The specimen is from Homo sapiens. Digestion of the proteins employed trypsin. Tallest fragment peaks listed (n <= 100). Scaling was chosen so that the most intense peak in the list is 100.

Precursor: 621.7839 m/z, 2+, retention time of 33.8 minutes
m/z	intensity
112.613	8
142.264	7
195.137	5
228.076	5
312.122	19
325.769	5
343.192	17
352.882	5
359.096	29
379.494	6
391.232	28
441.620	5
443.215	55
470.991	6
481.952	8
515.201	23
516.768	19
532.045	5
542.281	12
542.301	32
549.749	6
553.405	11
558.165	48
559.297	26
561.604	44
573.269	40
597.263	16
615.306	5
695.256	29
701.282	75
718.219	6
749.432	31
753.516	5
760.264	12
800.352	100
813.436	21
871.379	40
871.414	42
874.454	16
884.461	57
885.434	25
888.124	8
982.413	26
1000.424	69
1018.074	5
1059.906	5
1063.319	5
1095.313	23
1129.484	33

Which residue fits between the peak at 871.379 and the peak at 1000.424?
The spacing of 129.045 matches glutamate (E), whose residue mass is 129.043.

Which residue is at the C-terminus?
Y (tyrosine).

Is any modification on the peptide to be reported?
Yes. Mods: phosphorylation on Y9.

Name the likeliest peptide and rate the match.
LEEAVWRPY[Phospho]
Assignment confidence: 99%

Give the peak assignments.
{"y2": 359.096, "y3": 515.201, "y4": 701.282, "y5": 800.352, "y6": 871.379, "y7": 1000.424, "y8": 1129.484, "b4": 443.215, "b5": 542.281, "b7": 884.461, "y7-H2O": 982.413}

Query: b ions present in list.
b4, b5 and b7.

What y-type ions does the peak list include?
y2, y3, y4, y5, y6, y7 and y8.

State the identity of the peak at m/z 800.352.
The ion y5 gives the peak at m/z 800.352; it corresponds to the last 5 residues (VWRPY), charge 1+.